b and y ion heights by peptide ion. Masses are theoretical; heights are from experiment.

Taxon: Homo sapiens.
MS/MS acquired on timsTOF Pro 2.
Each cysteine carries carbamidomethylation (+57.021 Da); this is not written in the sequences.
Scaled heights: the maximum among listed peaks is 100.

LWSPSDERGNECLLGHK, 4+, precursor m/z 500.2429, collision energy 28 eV
m/z 284.172 rel 26 ann y(2)+
m/z 300.171 rel 13 ann b(2)+
m/z 341.193 rel 55 ann y(3)+
m/z 364.200 rel 13 ann y(6)++
m/z 387.203 rel 23 ann b(3)+
m/z 454.277 rel 58 ann y(4)+
m/z 484.255 rel 7 ann b(4)+
m/z 514.253 rel 32 ann y(9)++
m/z 567.361 rel 41 ann y(5)+
m/z 571.765 rel 11 ann b(10)++
m/z 592.304 rel 28 ann y(10)++
m/z 656.825 rel 47 ann y(11)++
m/z 686.314 rel 2 ann b(6)+
m/z 714.338 rel 64 ann y(12)++
m/z 727.392 rel 38 ann y(6)+
m/z 757.854 rel 100 ann y(13)++
m/z 806.381 rel 47 ann y(14)++
m/z 815.357 rel 13 ann b(7)+
m/z 849.897 rel 27 ann y(15)++
m/z 856.435 rel 18 ann y(7)+
m/z 970.477 rel 2 ann y(8)+
m/z 1027.499 rel 5 ann y(9)+
m/z 1271.565 rel 5 ann b(11)+

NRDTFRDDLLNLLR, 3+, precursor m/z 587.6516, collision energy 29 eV
m/z 271.151 rel 54 ann b(2)+
m/z 288.203 rel 76 ann y(2)+
m/z 386.178 rel 38 ann b(3)+
m/z 395.701 rel 95 ann b(6)++
m/z 401.287 rel 63 ann y(3)+
m/z 453.215 rel 70 ann b(7)++
m/z 510.728 rel 64 ann b(8)++
m/z 515.330 rel 79 ann y(4)+
m/z 564.330 rel 62 ann y(9)++
m/z 567.270 rel 53 ann b(9)++
m/z 623.812 rel 53 ann b(10)++
m/z 628.414 rel 59 ann y(5)+
m/z 634.294 rel 84 ann b(5)+
m/z 637.864 rel 51 ann y(10)++
m/z 680.834 rel 100 ann b(11)++
m/z 688.388 rel 60 ann y(11)++
m/z 737.376 rel 41 ann b(12)++
m/z 741.498 rel 86 ann y(6)+
m/z 745.902 rel 41 ann y(12)++
m/z 793.918 rel 41 ann b(13)++
m/z 856.525 rel 90 ann y(7)+
m/z 971.552 rel 6 ann y(8)+

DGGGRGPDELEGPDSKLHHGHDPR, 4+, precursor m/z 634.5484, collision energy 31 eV
m/z 272.172 rel 100 ann y(2)+
m/z 359.673 rel 19 ann y(6)++
m/z 421.175 rel 17 ann b(9)++
m/z 443.200 rel 21 ann b(5)+
m/z 477.717 rel 24 ann b(10)++
m/z 500.221 rel 26 ann b(6)+
m/z 524.258 rel 26 ann y(4)+
m/z 581.279 rel 21 ann y(5)+
m/z 592.308 rel 22 ann y(10)++
m/z 597.274 rel 6 ann b(7)+
m/z 649.821 rel 52 ann y(11)++
m/z 676.789 rel 25 ann b(14)++
m/z 698.347 rel 46 ann y(12)++
m/z 712.301 rel 43 ann b(8)+
m/z 718.338 rel 14 ann y(6)+
m/z 726.858 rel 51 ann y(13)++
m/z 791.379 rel 39 ann y(14)++
m/z 841.344 rel 87 ann b(9)+
m/z 847.922 rel 11 ann y(15)++
m/z 855.397 rel 27 ann y(7)+
m/z 909.424 rel 28 ann b(18)++
m/z 912.443 rel 14 ann y(16)++
m/z 954.428 rel 58 ann b(10)+
m/z 968.481 rel 19 ann y(8)+
m/z 1006.464 rel 24 ann b(20)++
m/z 1018.483 rel 13 ann y(18)++
m/z 1046.993 rel 23 ann y(19)++
m/z 1083.470 rel 23 ann b(11)+
m/z 1140.492 rel 5 ann b(12)+
m/z 1237.544 rel 14 ann b(13)+
m/z 1352.571 rel 15 ann b(14)+

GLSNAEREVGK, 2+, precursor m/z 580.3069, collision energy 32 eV
m/z 258.145 rel 32 ann b(3)+
m/z 303.203 rel 33 ann y(3)+
m/z 443.225 rel 43 ann b(5)+
m/z 572.267 rel 19 ann b(6)+
m/z 588.346 rel 42 ann y(5)+
m/z 717.389 rel 100 ann y(6)+
m/z 728.369 rel 69 ann b(7)+
m/z 788.426 rel 69 ann y(7)+
m/z 857.411 rel 34 ann b(8)+
m/z 902.469 rel 47 ann y(8)+
m/z 956.480 rel 30 ann b(9)+
m/z 989.501 rel 93 ann y(9)+
m/z 1013.501 rel 31 ann b(10)+

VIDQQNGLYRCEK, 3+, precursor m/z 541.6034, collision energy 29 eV
m/z 436.186 rel 40 ann y(3)+
m/z 463.232 rel 69 ann y(7)++
m/z 592.287 rel 54 ann y(4)+
m/z 648.312 rel 71 ann y(10)++
m/z 674.327 rel 64 ann b(11)++
m/z 705.825 rel 94 ann y(11)++
m/z 755.350 rel 100 ann y(5)+
m/z 762.367 rel 100 ann y(12)++
m/z 868.435 rel 78 ann y(6)+
m/z 868.452 rel 81 ann b(8)+
m/z 925.456 rel 40 ann y(7)+
m/z 1039.499 rel 96 ann y(8)+
m/z 1167.557 rel 38 ann y(9)+